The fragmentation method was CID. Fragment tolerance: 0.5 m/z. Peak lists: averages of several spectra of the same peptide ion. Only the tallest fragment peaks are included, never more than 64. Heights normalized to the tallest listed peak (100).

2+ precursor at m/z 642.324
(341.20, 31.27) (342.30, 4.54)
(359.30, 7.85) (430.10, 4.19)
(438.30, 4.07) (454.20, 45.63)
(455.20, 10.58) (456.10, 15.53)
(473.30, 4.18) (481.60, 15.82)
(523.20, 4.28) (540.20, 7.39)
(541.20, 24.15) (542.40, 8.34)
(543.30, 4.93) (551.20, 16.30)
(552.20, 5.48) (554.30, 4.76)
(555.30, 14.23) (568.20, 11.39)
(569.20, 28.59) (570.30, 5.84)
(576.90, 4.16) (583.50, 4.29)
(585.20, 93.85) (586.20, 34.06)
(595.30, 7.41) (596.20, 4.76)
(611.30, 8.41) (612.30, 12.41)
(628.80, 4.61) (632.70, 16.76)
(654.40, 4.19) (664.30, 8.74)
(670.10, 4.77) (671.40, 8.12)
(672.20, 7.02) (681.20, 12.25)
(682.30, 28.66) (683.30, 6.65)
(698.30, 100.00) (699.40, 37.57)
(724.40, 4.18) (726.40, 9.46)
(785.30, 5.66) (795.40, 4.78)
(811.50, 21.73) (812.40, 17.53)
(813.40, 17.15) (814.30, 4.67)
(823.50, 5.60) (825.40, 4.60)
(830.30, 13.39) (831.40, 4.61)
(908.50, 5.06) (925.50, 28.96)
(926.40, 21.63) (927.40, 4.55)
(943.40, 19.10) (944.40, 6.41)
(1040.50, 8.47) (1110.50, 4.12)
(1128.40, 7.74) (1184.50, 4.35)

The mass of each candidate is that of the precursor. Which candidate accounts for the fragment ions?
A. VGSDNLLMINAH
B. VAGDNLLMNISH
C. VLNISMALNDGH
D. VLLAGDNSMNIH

Candidate A: VGSDNLLMINAH.

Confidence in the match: 0.99
What each peak is:
341.20,y3
454.20,y4
585.20,y5
698.30,y6
811.50,y7
925.50,y8
1040.50,y9
1184.50,y11
473.30,b5
830.30,b8
943.40,b9
1128.40,b11
908.50,y8-NH3
555.30,y10-H2O^2+
456.10,b5-NH3
569.20,b6-NH3
682.30,b7-NH3
568.20,b6-H2O or y5-NH3
681.20,y6-NH3 or b7-H2O
570.30,b6-NH3 isotope
683.30,b7-NH3 isotope
831.40,b8 isotope
944.40,b9 isotope